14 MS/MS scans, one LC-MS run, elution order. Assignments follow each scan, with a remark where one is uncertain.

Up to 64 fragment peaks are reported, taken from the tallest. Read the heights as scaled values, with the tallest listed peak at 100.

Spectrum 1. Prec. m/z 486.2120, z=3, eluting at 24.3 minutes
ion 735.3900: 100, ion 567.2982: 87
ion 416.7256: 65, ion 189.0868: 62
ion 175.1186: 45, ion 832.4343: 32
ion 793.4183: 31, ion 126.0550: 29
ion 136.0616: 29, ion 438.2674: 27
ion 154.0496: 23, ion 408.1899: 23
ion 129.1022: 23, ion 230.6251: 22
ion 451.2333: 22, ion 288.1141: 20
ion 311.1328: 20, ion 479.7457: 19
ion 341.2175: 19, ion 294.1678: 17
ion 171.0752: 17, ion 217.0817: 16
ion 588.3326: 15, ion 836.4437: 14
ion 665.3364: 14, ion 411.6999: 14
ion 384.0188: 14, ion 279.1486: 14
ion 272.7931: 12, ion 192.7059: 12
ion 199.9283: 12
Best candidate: SEPSGS[Phospho]PPAPAHSR
ID confidence: confident
Could also be: nothing close
Annotation:
ion 735.3900: 100 y7, ion 567.2982: 87 y5
ion 416.7256: 65 y8^2, ion 189.0868: 62 a2
ion 175.1186: 45 y1, ion 832.4343: 32 y8
ion 793.4183: 31 none, ion 126.0550: 29 none
ion 136.0616: 29 none, ion 438.2674: 27 none
ion 154.0496: 23 none, ion 408.1899: 23 none
ion 129.1022: 23 none, ion 230.6251: 22 none
ion 451.2333: 22 y9-H3PO4^2, ion 288.1141: 20 none
ion 311.1328: 20 none, ion 479.7457: 19 y10-H3PO4^2
ion 341.2175: 19 none, ion 294.1678: 17 none
ion 171.0752: 17 none, ion 217.0817: 16 b2
ion 588.3326: 15 none, ion 836.4437: 14 none
ion 665.3364: 14 none, ion 411.6999: 14 none
ion 384.0188: 14 none, ion 279.1486: 14 none
ion 272.7931: 12 none, ion 192.7059: 12 none
ion 199.9283: 12 none

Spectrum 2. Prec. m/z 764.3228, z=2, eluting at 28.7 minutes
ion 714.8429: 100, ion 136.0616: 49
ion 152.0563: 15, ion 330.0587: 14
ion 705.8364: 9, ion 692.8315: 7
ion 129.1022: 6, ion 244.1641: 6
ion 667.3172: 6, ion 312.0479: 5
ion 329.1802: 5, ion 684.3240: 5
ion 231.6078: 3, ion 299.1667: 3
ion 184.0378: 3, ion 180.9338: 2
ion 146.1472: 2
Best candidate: KAEPSEVDM[Oxidation]NS[Phospho]PK
ID confidence: tentative
Could also be: KAEPS[Phospho]EVDM[Oxidation]NSPK (doubtful)
Annotation for the first candidate:
ion 714.8429: 100 none, ion 136.0616: 49 none
ion 152.0563: 15 none, ion 330.0587: 14 none
ion 705.8364: 9 none, ion 692.8315: 7 none
ion 129.1022: 6 y1-H2O, ion 244.1641: 6 y2
ion 667.3172: 6 none, ion 312.0479: 5 none
ion 329.1802: 5 b3, ion 684.3240: 5 none
ion 231.6078: 3 none, ion 299.1667: 3 none
ion 184.0378: 3 none, ion 180.9338: 2 none
ion 146.1472: 2 none

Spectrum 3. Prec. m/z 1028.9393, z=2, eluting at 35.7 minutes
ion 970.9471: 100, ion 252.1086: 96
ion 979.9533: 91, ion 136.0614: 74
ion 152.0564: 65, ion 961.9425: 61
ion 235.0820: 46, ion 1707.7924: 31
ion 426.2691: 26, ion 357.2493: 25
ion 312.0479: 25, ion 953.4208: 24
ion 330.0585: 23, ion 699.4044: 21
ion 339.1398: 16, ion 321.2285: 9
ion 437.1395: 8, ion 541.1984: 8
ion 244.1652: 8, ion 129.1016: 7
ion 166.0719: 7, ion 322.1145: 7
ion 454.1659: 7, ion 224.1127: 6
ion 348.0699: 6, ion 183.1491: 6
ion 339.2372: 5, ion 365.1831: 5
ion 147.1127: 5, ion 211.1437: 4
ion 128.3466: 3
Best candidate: NHSDSSTSESEVSSVS[Phospho]PLK
ID confidence: leaning
Could also be: nothing close
Annotation:
ion 970.9471: 100 none, ion 252.1086: 96 b2
ion 979.9533: 91 prec-H3PO4^2, ion 136.0614: 74 none
ion 152.0564: 65 none, ion 961.9425: 61 none
ion 235.0820: 46 b2-NH3, ion 1707.7924: 31 y17-H3PO4
ion 426.2691: 26 y4-H3PO4, ion 357.2493: 25 y3
ion 312.0479: 25 none, ion 953.4208: 24 none
ion 330.0585: 23 none, ion 699.4044: 21 y7-H3PO4
ion 339.1398: 16 b3, ion 321.2285: 9 none
ion 437.1395: 8 b4-NH3, ion 541.1984: 8 b5
ion 244.1652: 8 none, ion 129.1016: 7 y1-H2O
ion 166.0719: 7 none, ion 322.1145: 7 b3-NH3
ion 454.1659: 7 b4, ion 224.1127: 6 a2
ion 348.0699: 6 none, ion 183.1491: 6 internal PL-CO
ion 339.2372: 5 y3-H2O, ion 365.1831: 5 none
ion 147.1127: 5 y1, ion 211.1437: 4 internal PL
ion 128.3466: 3 none

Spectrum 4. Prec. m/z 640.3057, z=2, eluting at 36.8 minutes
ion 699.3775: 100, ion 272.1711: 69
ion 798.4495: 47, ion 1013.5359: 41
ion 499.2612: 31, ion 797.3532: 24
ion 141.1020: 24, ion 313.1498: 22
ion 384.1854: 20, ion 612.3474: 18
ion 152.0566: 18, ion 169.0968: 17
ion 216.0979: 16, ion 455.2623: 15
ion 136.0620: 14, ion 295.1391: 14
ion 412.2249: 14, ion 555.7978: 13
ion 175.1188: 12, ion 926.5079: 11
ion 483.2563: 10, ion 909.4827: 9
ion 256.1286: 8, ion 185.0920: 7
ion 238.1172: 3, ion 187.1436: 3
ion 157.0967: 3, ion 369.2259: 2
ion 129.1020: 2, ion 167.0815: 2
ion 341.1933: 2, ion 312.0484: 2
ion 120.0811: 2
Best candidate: APSQVSISAS[Phospho]PR
ID confidence: confident
Could also be: nothing close
Annotation:
ion 699.3775: 100 y7-H3PO4, ion 272.1711: 69 y2
ion 798.4495: 47 y8-H3PO4, ion 1013.5359: 41 y10-H3PO4
ion 499.2612: 31 y5-H3PO4, ion 797.3532: 24 y7
ion 141.1020: 24 a2, ion 313.1498: 22 internal PSQ
ion 384.1854: 20 b4, ion 612.3474: 18 y6-H3PO4
ion 152.0566: 18 none, ion 169.0968: 17 b2
ion 216.0979: 16 internal SQ, ion 455.2623: 15 a5
ion 136.0620: 14 none, ion 295.1391: 14 internal PSQ-H2O
ion 412.2249: 14 y4-H3PO4, ion 555.7978: 13 y11-H3PO4^2
ion 175.1188: 12 y1, ion 926.5079: 11 y9-H3PO4
ion 483.2563: 10 b5, ion 909.4827: 9 none
ion 256.1286: 8 b3, ion 185.0920: 7 internal PS
ion 238.1172: 3 b3-H2O, ion 187.1436: 3 none
ion 157.0967: 3 internal PS-CO, ion 369.2259: 2 none
ion 129.1020: 2 none, ion 167.0815: 2 internal PS-H2O
ion 341.1933: 2 y3-H3PO4, ion 312.0484: 2 none
ion 120.0811: 2 none

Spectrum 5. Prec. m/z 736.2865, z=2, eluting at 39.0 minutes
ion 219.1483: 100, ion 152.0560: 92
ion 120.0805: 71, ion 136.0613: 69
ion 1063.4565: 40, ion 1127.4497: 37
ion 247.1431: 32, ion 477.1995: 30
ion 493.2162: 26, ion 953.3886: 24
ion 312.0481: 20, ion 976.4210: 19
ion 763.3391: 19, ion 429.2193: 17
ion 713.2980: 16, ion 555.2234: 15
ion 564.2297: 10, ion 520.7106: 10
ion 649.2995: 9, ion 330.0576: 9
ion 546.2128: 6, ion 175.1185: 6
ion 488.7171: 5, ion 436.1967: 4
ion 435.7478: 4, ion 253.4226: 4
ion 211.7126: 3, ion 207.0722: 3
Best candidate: FVSSGS[Phospho]GGGYGGGM[Oxidation]R
ID confidence: confident
Could also be: nothing close
Annotation:
ion 219.1483: 100 a2, ion 152.0560: 92 none
ion 120.0805: 71 imm. F, ion 136.0613: 69 none
ion 1063.4565: 40 none, ion 1127.4497: 37 y13-H3PO4
ion 247.1431: 32 b2, ion 477.1995: 30 y11-H3PO4^2
ion 493.2162: 26 y5, ion 953.3886: 24 y11-H3PO4
ion 312.0481: 20 none, ion 976.4210: 19 none
ion 763.3391: 19 none, ion 429.2193: 17 y5-CH4SO
ion 713.2980: 16 y7, ion 555.2234: 15 none
ion 564.2297: 10 y13-H3PO4^2, ion 520.7106: 10 y12-H3PO4^2
ion 649.2995: 9 y7-CH4SO, ion 330.0576: 9 none
ion 546.2128: 6 none, ion 175.1185: 6 y1
ion 488.7171: 5 none, ion 436.1967: 4 y4
ion 435.7478: 4 none, ion 253.4226: 4 none
ion 211.7126: 3 none, ion 207.0722: 3 none

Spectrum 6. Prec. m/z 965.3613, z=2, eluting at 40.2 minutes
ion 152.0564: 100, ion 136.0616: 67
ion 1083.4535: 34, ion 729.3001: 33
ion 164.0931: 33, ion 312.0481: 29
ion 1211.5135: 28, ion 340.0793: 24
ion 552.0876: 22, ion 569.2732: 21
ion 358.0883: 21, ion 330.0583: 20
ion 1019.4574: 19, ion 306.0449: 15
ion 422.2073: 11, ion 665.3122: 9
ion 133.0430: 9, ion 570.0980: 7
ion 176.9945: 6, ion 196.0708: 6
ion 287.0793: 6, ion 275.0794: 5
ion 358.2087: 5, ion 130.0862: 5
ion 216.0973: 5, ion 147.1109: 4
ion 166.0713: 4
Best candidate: GSC[Carbamidomethyl]NTTGAGS[Phospho]DIC[Carbamidomethyl]FM[Oxidation]QK
ID confidence: fairly confident
Could also be: nothing close
Annotation:
ion 152.0564: 100 none, ion 136.0616: 67 none
ion 1083.4535: 34 y9-H3PO4, ion 729.3001: 33 y5
ion 164.0931: 33 none, ion 312.0481: 29 none
ion 1211.5135: 28 y11-H3PO4, ion 340.0793: 24 none
ion 552.0876: 22 none, ion 569.2732: 21 y4
ion 358.0883: 21 none, ion 330.0583: 20 none
ion 1019.4574: 19 none, ion 306.0449: 15 none
ion 422.2073: 11 y3, ion 665.3122: 9 y5-CH4SO
ion 133.0430: 9 imm. C(cam), ion 570.0980: 7 none
ion 176.9945: 6 none, ion 196.0708: 6 none
ion 287.0793: 6 b3-H2O, ion 275.0794: 5 none
ion 358.2087: 5 y3-CH4SO, ion 130.0862: 5 y1-NH3
ion 216.0973: 5 none, ion 147.1109: 4 y1
ion 166.0713: 4 none

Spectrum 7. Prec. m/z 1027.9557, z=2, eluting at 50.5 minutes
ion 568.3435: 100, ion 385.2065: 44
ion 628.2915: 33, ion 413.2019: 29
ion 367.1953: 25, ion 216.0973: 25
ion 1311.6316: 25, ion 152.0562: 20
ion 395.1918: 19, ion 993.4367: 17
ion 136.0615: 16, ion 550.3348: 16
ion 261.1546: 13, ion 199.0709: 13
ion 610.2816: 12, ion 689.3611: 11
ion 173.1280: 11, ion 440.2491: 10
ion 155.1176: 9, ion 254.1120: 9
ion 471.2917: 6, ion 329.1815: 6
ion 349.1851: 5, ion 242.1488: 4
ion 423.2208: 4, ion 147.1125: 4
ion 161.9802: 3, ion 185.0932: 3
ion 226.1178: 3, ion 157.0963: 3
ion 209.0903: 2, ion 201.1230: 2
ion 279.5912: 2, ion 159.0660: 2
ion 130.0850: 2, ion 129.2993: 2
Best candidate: [Gln->pyro-Glu]-QTSIQSPSSYGNSS[Phospho]PPLNK
ID confidence: leaning
Could also be: [Gln->pyro-Glu]-QTSIQSPSSYGNS[Phospho]SPPLNK (doubtful)
Annotation for the first candidate:
ion 568.3435: 100 y5, ion 385.2065: 44 a4
ion 628.2915: 33 b6, ion 413.2019: 29 b4
ion 367.1953: 25 none, ion 216.0973: 25 internal QS
ion 1311.6316: 25 none, ion 152.0562: 20 none
ion 395.1918: 19 b4-H2O, ion 993.4367: 17 y9
ion 136.0615: 16 none, ion 550.3348: 16 none
ion 261.1546: 13 y2, ion 199.0709: 13 none
ion 610.2816: 12 b6-H2O, ion 689.3611: 11 none
ion 173.1280: 11 internal SI-CO, ion 440.2491: 10 none
ion 155.1176: 9 none, ion 254.1120: 9 none
ion 471.2917: 6 y4, ion 329.1815: 6 internal SIQ
ion 349.1851: 5 none, ion 242.1488: 4 internal IQ
ion 423.2208: 4 none, ion 147.1125: 4 y1
ion 161.9802: 3 none, ion 185.0932: 3 a2
ion 226.1178: 3 none, ion 157.0963: 3 none
ion 209.0903: 2 none, ion 201.1230: 2 internal SI
ion 279.5912: 2 none, ion 159.0660: 2 none
ion 130.0850: 2 y1-NH3, ion 129.2993: 2 none

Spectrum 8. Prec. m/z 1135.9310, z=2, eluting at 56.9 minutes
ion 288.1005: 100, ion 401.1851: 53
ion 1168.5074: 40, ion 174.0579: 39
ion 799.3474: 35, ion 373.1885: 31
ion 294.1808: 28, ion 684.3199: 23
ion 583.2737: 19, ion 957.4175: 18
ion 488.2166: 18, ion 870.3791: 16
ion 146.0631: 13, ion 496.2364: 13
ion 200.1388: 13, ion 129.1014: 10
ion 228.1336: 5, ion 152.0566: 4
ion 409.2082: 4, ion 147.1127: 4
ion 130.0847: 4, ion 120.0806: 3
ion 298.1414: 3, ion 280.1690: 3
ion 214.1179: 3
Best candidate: [Acetyl]-MNISGSSC[Carbamidomethyl]GS[Phospho]PNSADTSSDFK
ID confidence: tentative
Could also be: [Acetyl]-MNISGS[Phospho]SC[Carbamidomethyl]GSPNSADTSSDFK (doubtful); [Acetyl]-MNISGSS[Phospho]C[Carbamidomethyl]GSPNSADTSSDFK (doubtful)
Annotation for the first candidate:
ion 288.1005: 100 b2, ion 401.1851: 53 b3
ion 1168.5074: 40 y11, ion 174.0579: 39 b1
ion 799.3474: 35 y7, ion 373.1885: 31 a3
ion 294.1808: 28 y2, ion 684.3199: 23 y6
ion 583.2737: 19 y5, ion 957.4175: 18 y9
ion 488.2166: 18 b4, ion 870.3791: 16 y8
ion 146.0631: 13 a1, ion 496.2364: 13 y4
ion 200.1388: 13 internal NI-CO, ion 129.1014: 10 y1-H2O
ion 228.1336: 5 internal NI, ion 152.0566: 4 none
ion 409.2082: 4 y3, ion 147.1127: 4 y1
ion 130.0847: 4 y1-NH3, ion 120.0806: 3 imm. F
ion 298.1414: 3 none, ion 280.1690: 3 none
ion 214.1179: 3 none

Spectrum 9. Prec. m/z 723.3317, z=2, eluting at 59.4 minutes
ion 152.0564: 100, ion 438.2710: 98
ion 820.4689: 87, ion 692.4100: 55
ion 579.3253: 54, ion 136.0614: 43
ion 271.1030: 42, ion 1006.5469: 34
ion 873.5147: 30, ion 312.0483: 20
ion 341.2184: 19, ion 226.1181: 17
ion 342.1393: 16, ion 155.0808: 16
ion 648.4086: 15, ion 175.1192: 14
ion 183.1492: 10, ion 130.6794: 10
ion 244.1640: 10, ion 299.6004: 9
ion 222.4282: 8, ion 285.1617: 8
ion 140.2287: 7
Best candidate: SNS[Phospho]AWQIYLQR
ID confidence: tentative
Could also be: S[Phospho]NSAWQIYLQR (doubtful)
Annotation for the first candidate:
ion 152.0564: 100 none, ion 438.2710: 98 none
ion 820.4689: 87 y6, ion 692.4100: 55 y5
ion 579.3253: 54 y4, ion 136.0614: 43 none
ion 271.1030: 42 b3-H3PO4, ion 1006.5469: 34 y7
ion 873.5147: 30 none, ion 312.0483: 20 none
ion 341.2184: 19 none, ion 226.1181: 17 none
ion 342.1393: 16 b4-H3PO4, ion 155.0808: 16 none
ion 648.4086: 15 none, ion 175.1192: 14 y1
ion 183.1492: 10 none, ion 130.6794: 10 none
ion 244.1640: 10 none, ion 299.6004: 9 none
ion 222.4282: 8 none, ion 285.1617: 8 none
ion 140.2287: 7 none

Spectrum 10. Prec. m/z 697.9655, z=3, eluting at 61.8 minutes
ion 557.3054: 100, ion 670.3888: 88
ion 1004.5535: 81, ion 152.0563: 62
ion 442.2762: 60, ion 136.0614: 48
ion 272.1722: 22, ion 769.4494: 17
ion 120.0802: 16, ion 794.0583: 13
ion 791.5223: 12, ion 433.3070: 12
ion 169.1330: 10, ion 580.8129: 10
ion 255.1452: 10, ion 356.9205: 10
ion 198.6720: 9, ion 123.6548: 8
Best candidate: AGM[Oxidation]SSNQSIS[Phospho]S[Phospho]PVLDAVPR
ID confidence: doubtful
Could also be: AGM[Oxidation]SSNQS[Phospho]ISS[Phospho]PVLDAVPR (doubtful); AGM[Oxidation]SSNQS[Phospho]IS[Phospho]SPVLDAVPR (doubtful); AGM[Oxidation]S[Phospho]SNQSISS[Phospho]PVLDAVPR (doubtful)
Annotation for the first candidate:
ion 557.3054: 100 y5, ion 670.3888: 88 y6
ion 1004.5535: 81 none, ion 152.0563: 62 none
ion 442.2762: 60 y4, ion 136.0614: 48 none
ion 272.1722: 22 y2, ion 769.4494: 17 none
ion 120.0802: 16 none, ion 794.0583: 13 none
ion 791.5223: 12 none, ion 433.3070: 12 none
ion 169.1330: 10 none, ion 580.8129: 10 none
ion 255.1452: 10 y2-NH3, ion 356.9205: 10 none
ion 198.6720: 9 none, ion 123.6548: 8 none

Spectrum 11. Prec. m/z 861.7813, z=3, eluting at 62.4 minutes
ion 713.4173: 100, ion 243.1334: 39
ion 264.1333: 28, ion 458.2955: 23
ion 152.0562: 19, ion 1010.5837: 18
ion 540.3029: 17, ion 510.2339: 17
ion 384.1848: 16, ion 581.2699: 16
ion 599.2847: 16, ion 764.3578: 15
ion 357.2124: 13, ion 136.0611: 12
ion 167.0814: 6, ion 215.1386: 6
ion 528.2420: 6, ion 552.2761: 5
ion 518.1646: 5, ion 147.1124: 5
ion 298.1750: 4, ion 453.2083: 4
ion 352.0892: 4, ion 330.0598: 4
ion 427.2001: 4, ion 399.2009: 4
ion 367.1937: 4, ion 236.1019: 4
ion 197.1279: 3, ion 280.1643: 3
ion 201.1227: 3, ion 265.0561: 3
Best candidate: IEIPVTPTGQSVPSS[Phospho]PSIPGTPTLK
ID confidence: tentative
Could also be: IEIPVTPTGQS[Phospho]VPSSPSIPGTPTLK (doubtful); IEIPVT[Phospho]PTGQSVPSSPSIPGTPTLK (doubtful); IEIPVTPTGQSVPS[Phospho]SPSIPGTPTLK (doubtful)
Annotation for the first candidate:
ion 713.4173: 100 y7, ion 243.1334: 39 b2
ion 264.1333: 28 none, ion 458.2955: 23 y4
ion 152.0562: 19 none, ion 1010.5837: 18 y10
ion 540.3029: 17 y11-H3PO4^2, ion 510.2339: 17 none
ion 384.1848: 16 internal PTGQ, ion 581.2699: 16 none
ion 599.2847: 16 none, ion 764.3578: 15 none
ion 357.2124: 13 y7^2, ion 136.0611: 12 none
ion 167.0814: 6 none, ion 215.1386: 6 a2
ion 528.2420: 6 none, ion 552.2761: 5 none
ion 518.1646: 5 none, ion 147.1124: 5 y1
ion 298.1750: 4 internal PVT, ion 453.2083: 4 none
ion 352.0892: 4 internal PSS[Phospho], ion 330.0598: 4 none
ion 427.2001: 4 none, ion 399.2009: 4 none
ion 367.1937: 4 none, ion 236.1019: 4 none
ion 197.1279: 3 internal PV, ion 280.1643: 3 internal PVT-H2O
ion 201.1227: 3 internal VT, ion 265.0561: 3 internal S[Phospho]P

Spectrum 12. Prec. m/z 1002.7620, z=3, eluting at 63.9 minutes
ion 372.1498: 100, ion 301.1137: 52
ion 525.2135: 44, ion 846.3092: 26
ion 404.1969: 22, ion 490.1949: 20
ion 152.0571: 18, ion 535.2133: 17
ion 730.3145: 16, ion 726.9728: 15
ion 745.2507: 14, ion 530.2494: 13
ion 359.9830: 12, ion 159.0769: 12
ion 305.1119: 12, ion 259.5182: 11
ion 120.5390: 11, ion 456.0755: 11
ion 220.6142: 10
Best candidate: DANAYPQTVNEDIC[Carbamidomethyl]VEELVTSSS[Phospho]PC[Carbamidomethyl]K
ID confidence: tentative
Could also be: DANAYPQTVNEDIC[Carbamidomethyl]VEELVTSS[Phospho]SPC[Carbamidomethyl]K (doubtful); DANAYPQTVNEDIC[Carbamidomethyl]VEELVTS[Phospho]SSPC[Carbamidomethyl]K (doubtful)
Annotation for the first candidate:
ion 372.1498: 100 b4, ion 301.1137: 52 b3
ion 525.2135: 44 none, ion 846.3092: 26 y7
ion 404.1969: 22 y3, ion 490.1949: 20 none
ion 152.0571: 18 none, ion 535.2133: 17 b5
ion 730.3145: 16 none, ion 726.9728: 15 none
ion 745.2507: 14 y6, ion 530.2494: 13 none
ion 359.9830: 12 none, ion 159.0769: 12 a2
ion 305.1119: 12 none, ion 259.5182: 11 none
ion 120.5390: 11 none, ion 456.0755: 11 none
ion 220.6142: 10 none

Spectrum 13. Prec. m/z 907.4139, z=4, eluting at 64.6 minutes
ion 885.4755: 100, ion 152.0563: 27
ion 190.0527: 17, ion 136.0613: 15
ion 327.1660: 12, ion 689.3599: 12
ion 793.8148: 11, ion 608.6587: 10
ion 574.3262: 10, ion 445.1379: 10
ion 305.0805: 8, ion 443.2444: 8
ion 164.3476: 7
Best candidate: [Acetyl]-M[Oxidation]DSAGQDINLNS[Phospho]PNKGLLSDSMTDVPVDTGVAAR
ID confidence: doubtful
Could also be: [Acetyl]-M[Oxidation]DS[Phospho]AGQDINLNSPNKGLLSDSMTDVPVDTGVAAR (doubtful); [Acetyl]-M[Oxidation]DSAGQDINLNSPNKGLLSDS[Phospho]MTDVPVDTGVAAR (doubtful); [Acetyl]-M[Oxidation]DSAGQDINLNSPNKGLLS[Phospho]DSMTDVPVDTGVAAR (doubtful)
Annotation for the first candidate:
ion 885.4755: 100 y9, ion 152.0563: 27 none
ion 190.0527: 17 b1, ion 136.0613: 15 none
ion 327.1660: 12 none, ion 689.3599: 12 y7
ion 793.8148: 11 none, ion 608.6587: 10 none
ion 574.3262: 10 y6, ion 445.1379: 10 b4-H2O
ion 305.0805: 8 b2, ion 443.2444: 8 y9^2
ion 164.3476: 7 none

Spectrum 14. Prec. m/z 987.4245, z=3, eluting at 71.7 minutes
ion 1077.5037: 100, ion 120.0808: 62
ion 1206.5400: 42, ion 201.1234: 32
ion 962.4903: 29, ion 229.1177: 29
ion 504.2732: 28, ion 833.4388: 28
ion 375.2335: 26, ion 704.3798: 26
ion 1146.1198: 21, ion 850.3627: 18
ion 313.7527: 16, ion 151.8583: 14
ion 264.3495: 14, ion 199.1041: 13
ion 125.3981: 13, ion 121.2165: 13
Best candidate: DLFETGLEDENNS[Phospho]PLEDEESLESIR
ID confidence: leaning
Could also be: DLFET[Phospho]GLEDENNSPLEDEESLESIR (doubtful)
Annotation for the first candidate:
ion 1077.5037: 100 y9, ion 120.0808: 62 imm. F
ion 1206.5400: 42 y10, ion 201.1234: 32 a2
ion 962.4903: 29 y8, ion 229.1177: 29 b2
ion 504.2732: 28 y4, ion 833.4388: 28 y7
ion 375.2335: 26 y3, ion 704.3798: 26 y6
ion 1146.1198: 21 none, ion 850.3627: 18 none
ion 313.7527: 16 none, ion 151.8583: 14 none
ion 264.3495: 14 none, ion 199.1041: 13 none
ion 125.3981: 13 none, ion 121.2165: 13 none

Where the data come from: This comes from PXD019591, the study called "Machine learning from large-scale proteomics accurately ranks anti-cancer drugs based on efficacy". The material is from Homo sapiens. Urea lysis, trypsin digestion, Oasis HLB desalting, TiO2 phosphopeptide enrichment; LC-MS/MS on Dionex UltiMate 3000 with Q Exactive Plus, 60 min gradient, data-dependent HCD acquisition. Experimental condition: material: cancer cell line. Cleavage enzyme: trypsin. Instrument: Q Exactive Plus.